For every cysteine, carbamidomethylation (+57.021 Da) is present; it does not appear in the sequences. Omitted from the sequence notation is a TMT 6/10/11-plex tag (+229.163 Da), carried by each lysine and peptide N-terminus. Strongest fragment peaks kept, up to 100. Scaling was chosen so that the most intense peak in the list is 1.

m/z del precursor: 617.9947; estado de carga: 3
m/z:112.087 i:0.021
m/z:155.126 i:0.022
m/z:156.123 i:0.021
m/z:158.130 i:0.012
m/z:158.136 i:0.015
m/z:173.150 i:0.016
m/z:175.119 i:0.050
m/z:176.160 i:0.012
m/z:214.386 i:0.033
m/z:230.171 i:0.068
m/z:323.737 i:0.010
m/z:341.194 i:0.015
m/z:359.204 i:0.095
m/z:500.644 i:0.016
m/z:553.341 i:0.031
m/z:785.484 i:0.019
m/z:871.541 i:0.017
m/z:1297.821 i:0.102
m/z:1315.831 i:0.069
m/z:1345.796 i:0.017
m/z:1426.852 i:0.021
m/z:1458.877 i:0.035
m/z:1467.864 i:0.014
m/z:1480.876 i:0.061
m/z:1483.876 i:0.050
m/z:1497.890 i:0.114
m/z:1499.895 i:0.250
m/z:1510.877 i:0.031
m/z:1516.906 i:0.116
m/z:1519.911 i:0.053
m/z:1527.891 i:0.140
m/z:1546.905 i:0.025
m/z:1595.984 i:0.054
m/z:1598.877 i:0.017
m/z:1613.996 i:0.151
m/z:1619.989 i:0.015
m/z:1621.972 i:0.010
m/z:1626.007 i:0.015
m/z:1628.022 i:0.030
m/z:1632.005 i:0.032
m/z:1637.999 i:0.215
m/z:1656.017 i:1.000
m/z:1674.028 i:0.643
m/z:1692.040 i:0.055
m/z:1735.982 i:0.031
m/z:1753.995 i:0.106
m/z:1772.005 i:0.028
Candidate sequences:
1) SKQS[+79.9663]KS[+79.9663]PSR 45%
2) S[+79.9663]KQSKS[+79.9663]PSR 40%
Localization is not certain.
Protein match: Serine/threonine-protein kinase PRP4 homolog (PRP4K, Q13523)
Protein's organism: Homo sapiens
Measured neutral mass: 1850.962 Da
What each peak is (top candidate):
y1+ 175.119
y3+ 359.204
y3-H2O+ 341.194
b3-NH3+ 785.484
b4-H3PO4+ 871.541
imm. R-NH3 112.087
intact tag 230.171

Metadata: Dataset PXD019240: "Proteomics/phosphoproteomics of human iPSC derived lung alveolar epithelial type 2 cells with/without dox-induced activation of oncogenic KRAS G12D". The sample analysed here came from Homo sapiens. Sample details: strain: iPSC line with NKX2-1 GFP and SFTPC tdTomato reporters; material: iPSC-derived alveolar epithelial type 2 cells; genotype: doxycycline-inducible KRAS G12D in AAVS1; extract: phosphopeptide enrichment; tmt mix: doxycycline vs vehicle. Peptides were produced with trypsin as the protease. The instrument used was Q Exactive HF-X. The peak lists were processed by MaxQuant, which moves fragments of known charge to their 1+ m/z.